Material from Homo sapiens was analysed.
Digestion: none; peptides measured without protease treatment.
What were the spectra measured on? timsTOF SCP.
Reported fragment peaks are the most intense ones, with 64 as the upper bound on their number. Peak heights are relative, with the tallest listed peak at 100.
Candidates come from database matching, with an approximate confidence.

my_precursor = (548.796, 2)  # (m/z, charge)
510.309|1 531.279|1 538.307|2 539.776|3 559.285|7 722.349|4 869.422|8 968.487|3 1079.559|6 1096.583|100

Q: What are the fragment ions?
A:
* 559.285 = y5
* 722.349 = y6
* 869.422 = y7
* 968.487 = y8
* 538.307 = b4
* 510.309 = a4
* 1096.583 = prec

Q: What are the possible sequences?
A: KVFYPNSNK - confident

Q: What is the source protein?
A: Piercer of microtubule wall 1 protein (PIERCE1, Q5BN46), residues 75 to 83.

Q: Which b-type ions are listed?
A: b4.